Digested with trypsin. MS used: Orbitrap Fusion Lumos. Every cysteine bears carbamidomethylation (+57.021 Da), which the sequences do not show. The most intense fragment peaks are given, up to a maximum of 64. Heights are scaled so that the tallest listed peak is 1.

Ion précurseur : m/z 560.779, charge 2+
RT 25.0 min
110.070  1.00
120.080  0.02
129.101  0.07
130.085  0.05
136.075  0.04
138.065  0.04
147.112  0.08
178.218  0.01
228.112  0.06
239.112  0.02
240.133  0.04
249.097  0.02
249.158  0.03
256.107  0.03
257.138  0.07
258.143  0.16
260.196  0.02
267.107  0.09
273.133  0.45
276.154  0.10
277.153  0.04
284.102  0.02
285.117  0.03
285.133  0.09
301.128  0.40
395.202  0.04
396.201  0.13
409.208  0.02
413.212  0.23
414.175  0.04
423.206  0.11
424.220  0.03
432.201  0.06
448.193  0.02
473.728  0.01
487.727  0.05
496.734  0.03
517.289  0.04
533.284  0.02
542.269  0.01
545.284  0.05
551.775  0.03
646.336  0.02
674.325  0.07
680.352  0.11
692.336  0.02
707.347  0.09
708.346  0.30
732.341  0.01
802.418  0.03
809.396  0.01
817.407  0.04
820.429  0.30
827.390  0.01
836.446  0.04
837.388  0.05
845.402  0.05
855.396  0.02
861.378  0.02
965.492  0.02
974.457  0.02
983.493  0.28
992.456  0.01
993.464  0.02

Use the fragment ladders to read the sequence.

At charge 2+, a precursor m/z of 560.779 gives a neutral mass of 1119.543 Da.

Reading the y ions from the C-terminus, with water plus a proton (19.018) as the start:
y1 147.112: +128.094 = K
y2 276.154: +129.042 = E
y3 413.212: +137.058 = H
y5 707.347: +294.135 = possibly F + F
y6 820.429: +113.082 = L/I
y7 983.493: +163.064 = Y
Step from the last y ion to MH+: 137.06 = H

Starting from a proton (1.007), the b series reads from the N-terminus:
b2 301.128: +300.121 = a gap that could be H + Y, or N + W
b? 708.346: +407.218 = an unassigned stretch
b? 845.402: +137.056 = H
MH+ minus water minus the last b ion: 257.14 = a gap that could be E + K, or R + T

Combined: HYL<294.135>HEK. These steps give only the mass of each gap. Leu and Ile weigh the same, so both are written L.

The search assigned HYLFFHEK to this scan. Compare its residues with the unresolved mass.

294.135 Da is FF, whose residues add up to 294.137.
The whole peptide comes to 1119.550 Da, against 1119.543 measured.

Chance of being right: 99%
Fragment ions: 110.070 imm. H; 120.080 imm. F; 129.101 y1-H2O; 130.085 y1-NH3; 136.075 imm. Y; 147.112 y1; 239.112 internal HE-CO; 249.097 internal HE-H2O; 249.158 internal YL-CO; 258.143 y2-H2O; 267.107 internal HE; 273.133 a2; 276.154 y2; 277.153 internal YL; 301.128 b2; 395.202 y3-H2O; 396.201 b3-H2O; 413.212 y3; 414.175 internal FHE; 423.206 b6^2+; 424.220 internal YLF; 432.201 internal FFH; 487.727 b7^2+; 542.269 y4-H2O; 545.284 internal LFFH; 551.775 parent-H2O^2+; 680.352 a5; 707.347 y5; 708.346 b5; 802.418 y6-H2O; 817.407 a6; 820.429 y6; 827.390 b6-H2O; 845.402 b6; 983.493 y7
Apparently also in the isolation window: HFYVQGELK (2+, m/z 560.79): 260.196 y2; 285.133 b2; 448.193 b3; 732.341 b6; 836.446 y7; 861.378 b7